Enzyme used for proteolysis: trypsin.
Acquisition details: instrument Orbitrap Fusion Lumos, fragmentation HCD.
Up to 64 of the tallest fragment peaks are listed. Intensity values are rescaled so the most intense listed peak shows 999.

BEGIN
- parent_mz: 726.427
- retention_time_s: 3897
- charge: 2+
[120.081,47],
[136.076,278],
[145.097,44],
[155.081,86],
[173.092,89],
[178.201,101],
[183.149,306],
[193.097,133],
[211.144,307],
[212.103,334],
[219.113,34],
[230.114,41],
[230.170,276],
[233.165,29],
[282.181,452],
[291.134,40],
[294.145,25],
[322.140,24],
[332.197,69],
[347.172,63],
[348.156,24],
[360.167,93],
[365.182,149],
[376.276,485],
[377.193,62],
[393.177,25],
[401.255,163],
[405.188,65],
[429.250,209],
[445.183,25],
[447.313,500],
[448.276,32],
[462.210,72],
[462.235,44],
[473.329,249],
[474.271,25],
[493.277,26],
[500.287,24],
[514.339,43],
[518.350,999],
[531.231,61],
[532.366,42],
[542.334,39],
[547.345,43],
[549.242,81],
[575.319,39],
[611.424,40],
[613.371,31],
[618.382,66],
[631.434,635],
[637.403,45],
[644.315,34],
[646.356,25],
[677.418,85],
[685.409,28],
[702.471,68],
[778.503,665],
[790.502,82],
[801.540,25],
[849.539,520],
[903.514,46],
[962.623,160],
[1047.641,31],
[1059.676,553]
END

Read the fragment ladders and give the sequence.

Precursor (2+) at m/z 726.427: neutral mass 1450.839 Da.

y ladder, starting at 19.018 for water plus a proton, read from the C-terminus:
y1 376.276: +357.258 = K(+229.16)
y2 447.313: +71.037 = A
y3 518.350: +71.037 = A
y4 631.434: +113.084 = L/I
y5 778.503: +147.069 = F
y6 849.539: +71.036 = A
y7 962.623: +113.084 = L/I
y8 1059.676: +97.053 = P
Last y ion to whole peptide (MH+): 392.17 = a stretch that the mass alone does not identify

We read the b series from the N-terminus, starting from a proton (1.007):
b2 173.092: +172.085 = a mass that would fit A + T
b3 230.114: +57.022 = G
b4 393.177: +163.063 = Y

That gives <172.085>GYPLAFLAAK[+229.1629]; these steps do not settle the rest. Mass does not tell L from I, so L stands for either.

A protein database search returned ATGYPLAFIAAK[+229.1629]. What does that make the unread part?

AT accounts for the 172.085 gap (calc. 172.085).
Total: 1450.839 Da calculated, 1450.839 Da from the precursor.

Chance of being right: 99%
Matched peaks: y1 at 376.276 | y2 at 447.313 | y3 at 518.350 | y4 at 631.434 | y5 at 778.503 | y6 at 849.539 | y7 at 962.623 | y8 at 1059.676 | b2 at 173.092 | b3 at 230.114 | b4 at 393.177 | b2-H2O at 155.081 | b3-H2O at 212.103 | a2 at 145.097 | a4 at 365.182 | PL-CO internal at 183.149 | PL internal at 211.144 | AF internal at 219.113 | PLA internal at 282.181 | TGY internal at 322.140 | LAF internal at 332.197 | PLAF internal at 429.250 | PLAFI internal at 542.334 | PLAFIA internal at 613.371 | immonium F at 120.081 | immonium Y at 136.076 | intact tag at 230.170